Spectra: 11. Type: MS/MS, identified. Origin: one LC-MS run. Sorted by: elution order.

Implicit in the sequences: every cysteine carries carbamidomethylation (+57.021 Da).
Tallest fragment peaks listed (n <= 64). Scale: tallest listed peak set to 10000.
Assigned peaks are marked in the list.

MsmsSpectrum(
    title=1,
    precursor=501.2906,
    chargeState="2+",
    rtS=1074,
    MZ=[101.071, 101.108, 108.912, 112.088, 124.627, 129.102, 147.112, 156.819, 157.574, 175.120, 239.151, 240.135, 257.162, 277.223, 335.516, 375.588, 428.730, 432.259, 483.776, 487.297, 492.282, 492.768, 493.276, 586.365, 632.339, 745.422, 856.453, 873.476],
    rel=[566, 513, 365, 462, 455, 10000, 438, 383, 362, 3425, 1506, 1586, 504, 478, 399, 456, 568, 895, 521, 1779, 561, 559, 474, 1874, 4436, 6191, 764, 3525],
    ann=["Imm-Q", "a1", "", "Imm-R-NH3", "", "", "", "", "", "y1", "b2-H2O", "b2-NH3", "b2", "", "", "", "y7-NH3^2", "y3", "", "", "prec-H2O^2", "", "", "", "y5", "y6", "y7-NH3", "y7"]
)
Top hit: KQLAEKER
How sure: very strong, 99%
Matched intensity: 58% | Bond coverage: 5 of 7 | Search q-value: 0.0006 | Organism: Homo sapiens

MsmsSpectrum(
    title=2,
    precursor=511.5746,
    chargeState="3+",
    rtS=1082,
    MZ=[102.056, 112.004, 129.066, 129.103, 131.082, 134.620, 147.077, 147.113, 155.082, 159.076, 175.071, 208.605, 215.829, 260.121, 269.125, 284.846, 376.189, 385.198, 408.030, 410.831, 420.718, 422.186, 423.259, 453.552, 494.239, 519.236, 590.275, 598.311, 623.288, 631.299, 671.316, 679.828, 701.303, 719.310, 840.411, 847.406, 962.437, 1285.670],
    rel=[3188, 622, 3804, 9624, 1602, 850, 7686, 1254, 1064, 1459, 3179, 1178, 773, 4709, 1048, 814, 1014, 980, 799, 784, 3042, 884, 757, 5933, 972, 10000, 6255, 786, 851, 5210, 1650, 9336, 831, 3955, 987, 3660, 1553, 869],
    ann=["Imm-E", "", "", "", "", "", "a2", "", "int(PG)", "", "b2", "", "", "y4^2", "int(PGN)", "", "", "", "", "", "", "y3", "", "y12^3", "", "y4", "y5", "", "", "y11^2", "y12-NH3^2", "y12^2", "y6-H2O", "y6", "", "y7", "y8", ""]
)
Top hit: SSPGNKDKEAPCSR
How sure: very strong, 99%
Matched intensity: 67% | Bond coverage: 8 of 13 | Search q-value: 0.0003 | Organism: Homo sapiens

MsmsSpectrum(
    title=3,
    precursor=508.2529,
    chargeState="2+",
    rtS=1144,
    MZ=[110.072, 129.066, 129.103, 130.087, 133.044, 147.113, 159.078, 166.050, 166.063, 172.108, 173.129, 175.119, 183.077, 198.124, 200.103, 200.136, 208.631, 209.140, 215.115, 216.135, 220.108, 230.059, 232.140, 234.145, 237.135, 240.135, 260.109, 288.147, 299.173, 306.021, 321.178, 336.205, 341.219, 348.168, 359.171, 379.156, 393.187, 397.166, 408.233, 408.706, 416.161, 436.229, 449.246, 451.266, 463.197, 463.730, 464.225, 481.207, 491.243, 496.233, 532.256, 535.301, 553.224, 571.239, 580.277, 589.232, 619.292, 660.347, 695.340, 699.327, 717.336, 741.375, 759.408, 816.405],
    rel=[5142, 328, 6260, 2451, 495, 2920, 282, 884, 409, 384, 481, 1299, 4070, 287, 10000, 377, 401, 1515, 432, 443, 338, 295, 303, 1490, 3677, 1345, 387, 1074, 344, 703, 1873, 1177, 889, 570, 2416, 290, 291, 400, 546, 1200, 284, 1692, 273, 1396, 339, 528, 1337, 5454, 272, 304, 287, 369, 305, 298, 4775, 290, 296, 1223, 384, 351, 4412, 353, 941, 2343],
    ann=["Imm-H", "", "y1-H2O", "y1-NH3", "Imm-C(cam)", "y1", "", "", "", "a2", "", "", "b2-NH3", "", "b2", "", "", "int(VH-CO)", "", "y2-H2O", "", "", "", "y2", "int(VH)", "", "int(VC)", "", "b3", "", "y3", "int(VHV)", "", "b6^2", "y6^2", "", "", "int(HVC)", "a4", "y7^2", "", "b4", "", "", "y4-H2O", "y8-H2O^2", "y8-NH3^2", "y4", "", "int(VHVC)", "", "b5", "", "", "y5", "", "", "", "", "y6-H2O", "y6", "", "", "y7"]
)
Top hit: AQVHVCSSK
How sure: very strong, 99%
Matched intensity: 80% | Bond coverage: 7 of 8 | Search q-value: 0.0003 | Organism: Homo sapiens

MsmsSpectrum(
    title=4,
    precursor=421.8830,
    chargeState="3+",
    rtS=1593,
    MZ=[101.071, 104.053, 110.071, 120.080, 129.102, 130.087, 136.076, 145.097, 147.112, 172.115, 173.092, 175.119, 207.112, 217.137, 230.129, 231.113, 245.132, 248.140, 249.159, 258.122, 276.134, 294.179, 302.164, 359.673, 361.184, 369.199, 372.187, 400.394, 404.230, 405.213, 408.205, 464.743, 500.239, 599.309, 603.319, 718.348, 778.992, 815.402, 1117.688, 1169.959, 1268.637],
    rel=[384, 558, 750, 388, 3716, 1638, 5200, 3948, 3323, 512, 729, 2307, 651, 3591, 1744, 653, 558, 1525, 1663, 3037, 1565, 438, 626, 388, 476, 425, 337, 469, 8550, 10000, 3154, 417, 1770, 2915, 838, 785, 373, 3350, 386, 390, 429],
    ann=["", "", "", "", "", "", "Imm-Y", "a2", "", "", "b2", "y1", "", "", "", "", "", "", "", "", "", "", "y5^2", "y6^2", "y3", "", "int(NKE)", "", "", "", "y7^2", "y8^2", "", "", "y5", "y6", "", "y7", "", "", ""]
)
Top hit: TAYLPDNKEGR
How sure: very strong, 99%
Matched intensity: 30% | Bond coverage: 7 of 10 | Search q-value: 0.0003 | Organism: Homo sapiens

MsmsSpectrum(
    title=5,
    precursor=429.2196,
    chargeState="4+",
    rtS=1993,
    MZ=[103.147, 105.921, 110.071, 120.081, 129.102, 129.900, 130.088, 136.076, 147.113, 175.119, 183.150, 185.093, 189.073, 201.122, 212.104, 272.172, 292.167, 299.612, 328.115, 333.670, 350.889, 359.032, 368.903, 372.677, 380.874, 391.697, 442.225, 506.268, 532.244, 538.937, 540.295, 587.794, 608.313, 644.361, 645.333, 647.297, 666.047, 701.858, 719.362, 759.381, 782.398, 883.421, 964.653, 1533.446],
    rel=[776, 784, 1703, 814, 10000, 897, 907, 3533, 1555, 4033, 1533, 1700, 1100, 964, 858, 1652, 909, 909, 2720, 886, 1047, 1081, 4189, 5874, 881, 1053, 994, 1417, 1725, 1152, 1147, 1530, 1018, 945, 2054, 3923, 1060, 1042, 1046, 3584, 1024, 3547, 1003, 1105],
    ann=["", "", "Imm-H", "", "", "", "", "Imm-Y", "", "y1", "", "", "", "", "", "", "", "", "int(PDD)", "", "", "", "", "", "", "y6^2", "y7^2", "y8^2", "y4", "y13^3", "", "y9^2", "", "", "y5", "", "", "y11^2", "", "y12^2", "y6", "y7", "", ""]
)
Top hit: VPDDIYKTHLENNR
How sure: very strong, 99%
Matched intensity: 38% | Bond coverage: 10 of 13 | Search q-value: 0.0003 | Organism: Homo sapiens

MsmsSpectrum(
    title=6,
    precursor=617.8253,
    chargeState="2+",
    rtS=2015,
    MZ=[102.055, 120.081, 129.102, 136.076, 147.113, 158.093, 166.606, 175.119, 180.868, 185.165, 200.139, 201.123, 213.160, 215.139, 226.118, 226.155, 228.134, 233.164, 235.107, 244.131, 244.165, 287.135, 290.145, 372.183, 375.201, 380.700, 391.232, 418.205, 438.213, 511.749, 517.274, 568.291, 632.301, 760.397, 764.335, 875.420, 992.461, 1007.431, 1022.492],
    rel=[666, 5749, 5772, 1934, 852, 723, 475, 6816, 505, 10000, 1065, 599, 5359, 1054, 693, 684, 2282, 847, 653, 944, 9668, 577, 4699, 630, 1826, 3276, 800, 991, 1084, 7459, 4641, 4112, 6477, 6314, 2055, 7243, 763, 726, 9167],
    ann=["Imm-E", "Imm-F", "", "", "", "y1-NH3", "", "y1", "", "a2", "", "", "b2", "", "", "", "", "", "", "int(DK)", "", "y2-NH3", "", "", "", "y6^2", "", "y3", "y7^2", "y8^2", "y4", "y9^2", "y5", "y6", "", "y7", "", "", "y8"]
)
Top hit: VLFDKDVNER
How sure: very strong, 99%
Matched intensity: 68% | Bond coverage: 8 of 9 | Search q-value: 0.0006 | Organism: Homo sapiens

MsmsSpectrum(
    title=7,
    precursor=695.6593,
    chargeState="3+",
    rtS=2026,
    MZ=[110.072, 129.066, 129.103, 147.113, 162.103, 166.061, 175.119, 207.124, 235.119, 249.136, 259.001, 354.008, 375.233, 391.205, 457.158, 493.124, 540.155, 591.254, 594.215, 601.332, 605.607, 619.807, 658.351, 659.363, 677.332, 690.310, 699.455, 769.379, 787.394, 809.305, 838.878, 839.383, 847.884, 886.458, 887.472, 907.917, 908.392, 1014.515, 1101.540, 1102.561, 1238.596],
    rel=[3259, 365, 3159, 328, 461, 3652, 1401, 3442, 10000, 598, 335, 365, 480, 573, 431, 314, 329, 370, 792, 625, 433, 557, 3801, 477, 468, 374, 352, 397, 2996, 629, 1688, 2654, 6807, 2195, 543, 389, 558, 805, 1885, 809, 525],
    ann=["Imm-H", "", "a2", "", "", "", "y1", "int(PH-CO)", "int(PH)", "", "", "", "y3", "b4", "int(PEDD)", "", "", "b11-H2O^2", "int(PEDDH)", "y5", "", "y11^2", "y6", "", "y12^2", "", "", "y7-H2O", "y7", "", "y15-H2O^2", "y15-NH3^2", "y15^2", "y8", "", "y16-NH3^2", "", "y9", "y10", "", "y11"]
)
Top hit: GVPHPEDDHSQVEGPESLR
How sure: very strong, 99%
Matched intensity: 82% | Bond coverage: 11 of 18 | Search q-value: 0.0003 | Organism: Homo sapiens

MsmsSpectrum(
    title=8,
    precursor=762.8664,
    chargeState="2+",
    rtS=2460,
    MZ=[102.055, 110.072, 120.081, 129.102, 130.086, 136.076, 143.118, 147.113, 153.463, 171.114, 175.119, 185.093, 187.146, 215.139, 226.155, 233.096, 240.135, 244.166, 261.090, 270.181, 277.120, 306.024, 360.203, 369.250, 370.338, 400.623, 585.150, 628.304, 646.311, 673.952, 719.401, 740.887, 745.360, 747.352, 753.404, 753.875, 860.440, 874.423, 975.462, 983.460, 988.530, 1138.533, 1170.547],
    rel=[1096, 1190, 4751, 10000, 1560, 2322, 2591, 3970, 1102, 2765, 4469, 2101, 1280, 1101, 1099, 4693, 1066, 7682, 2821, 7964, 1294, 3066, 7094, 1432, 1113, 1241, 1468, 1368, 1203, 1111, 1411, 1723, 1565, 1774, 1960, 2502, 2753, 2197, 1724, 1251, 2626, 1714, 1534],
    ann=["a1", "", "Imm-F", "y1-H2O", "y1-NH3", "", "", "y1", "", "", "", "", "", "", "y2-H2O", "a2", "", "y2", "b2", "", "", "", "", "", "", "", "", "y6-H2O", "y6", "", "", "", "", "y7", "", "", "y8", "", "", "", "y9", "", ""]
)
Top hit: EMFEKLTEEGSPK
How sure: very strong, 99%
Matched intensity: 43% | Bond coverage: 7 of 12 | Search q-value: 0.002 | Organism: Homo sapiens

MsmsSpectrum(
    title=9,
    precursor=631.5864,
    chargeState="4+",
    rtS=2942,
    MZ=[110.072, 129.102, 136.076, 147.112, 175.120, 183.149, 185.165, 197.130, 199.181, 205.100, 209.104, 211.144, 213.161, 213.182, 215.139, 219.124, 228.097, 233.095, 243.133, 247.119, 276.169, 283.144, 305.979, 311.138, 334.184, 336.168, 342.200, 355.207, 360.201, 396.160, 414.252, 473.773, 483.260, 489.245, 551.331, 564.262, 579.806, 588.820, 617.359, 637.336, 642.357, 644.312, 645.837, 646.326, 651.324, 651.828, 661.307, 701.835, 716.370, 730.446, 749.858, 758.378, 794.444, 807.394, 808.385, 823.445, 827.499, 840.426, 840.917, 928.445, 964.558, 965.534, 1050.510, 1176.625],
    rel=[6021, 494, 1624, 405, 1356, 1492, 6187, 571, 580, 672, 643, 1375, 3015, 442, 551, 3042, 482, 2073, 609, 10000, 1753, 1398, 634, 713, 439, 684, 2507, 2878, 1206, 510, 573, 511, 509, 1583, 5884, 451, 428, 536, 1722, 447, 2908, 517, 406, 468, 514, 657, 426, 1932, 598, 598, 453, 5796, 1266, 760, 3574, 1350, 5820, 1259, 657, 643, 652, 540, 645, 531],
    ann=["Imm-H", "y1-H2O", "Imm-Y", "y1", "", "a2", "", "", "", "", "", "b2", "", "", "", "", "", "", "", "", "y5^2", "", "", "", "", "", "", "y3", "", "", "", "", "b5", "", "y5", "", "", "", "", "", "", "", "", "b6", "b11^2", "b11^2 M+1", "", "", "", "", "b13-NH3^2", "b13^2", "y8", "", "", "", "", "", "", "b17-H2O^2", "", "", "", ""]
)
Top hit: LPSGQYLQREEVDLTGSVPVHAK
How sure: strong, 90%
Matched intensity: 32% | Bond coverage: 9 of 22 | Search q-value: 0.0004 | Organism: Homo sapiens

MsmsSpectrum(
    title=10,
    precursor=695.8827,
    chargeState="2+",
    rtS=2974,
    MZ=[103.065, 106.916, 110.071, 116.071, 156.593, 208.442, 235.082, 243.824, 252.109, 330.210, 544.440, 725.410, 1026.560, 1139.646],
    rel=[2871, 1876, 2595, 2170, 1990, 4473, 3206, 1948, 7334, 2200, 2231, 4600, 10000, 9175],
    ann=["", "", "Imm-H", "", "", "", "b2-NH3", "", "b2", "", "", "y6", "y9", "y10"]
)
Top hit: NHLSTIPWGLPR
How sure: strong, 90%
Matched intensity: 65% | Bond coverage: 3 of 11 | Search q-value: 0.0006 | Organism: Homo sapiens

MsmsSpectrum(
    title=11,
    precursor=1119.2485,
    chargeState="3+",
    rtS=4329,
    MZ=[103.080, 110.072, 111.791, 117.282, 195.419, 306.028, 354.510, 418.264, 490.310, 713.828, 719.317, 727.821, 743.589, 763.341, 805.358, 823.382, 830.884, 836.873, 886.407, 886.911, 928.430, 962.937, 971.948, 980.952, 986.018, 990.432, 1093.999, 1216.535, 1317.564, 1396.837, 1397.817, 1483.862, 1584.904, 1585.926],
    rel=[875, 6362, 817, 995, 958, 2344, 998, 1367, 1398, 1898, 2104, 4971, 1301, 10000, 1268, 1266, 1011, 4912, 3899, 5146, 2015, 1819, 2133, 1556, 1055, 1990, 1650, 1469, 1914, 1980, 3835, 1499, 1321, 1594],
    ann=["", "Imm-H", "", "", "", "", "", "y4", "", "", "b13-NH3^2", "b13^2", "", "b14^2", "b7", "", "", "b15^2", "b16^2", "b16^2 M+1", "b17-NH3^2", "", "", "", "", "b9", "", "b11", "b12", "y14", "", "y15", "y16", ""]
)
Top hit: NFTGRNDANPETHAFVTSPEIVTALAIAGTLK
How sure: strong, 90%
Matched intensity: 66% | Bond coverage: 11 of 31 | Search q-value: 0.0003 | Organism: Homo sapiens

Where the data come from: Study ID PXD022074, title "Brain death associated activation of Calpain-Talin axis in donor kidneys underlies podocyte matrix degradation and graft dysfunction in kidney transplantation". The sample originates from Homo sapiens. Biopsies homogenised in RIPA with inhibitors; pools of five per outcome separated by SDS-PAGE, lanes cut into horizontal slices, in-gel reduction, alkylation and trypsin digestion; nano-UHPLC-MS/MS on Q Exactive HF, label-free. Sample details: run type: fraction series; material: kidney cortex biopsy, pooled; fraction: gel slice 08. Protein cleavage by trypsin. Run on Q Exactive HF.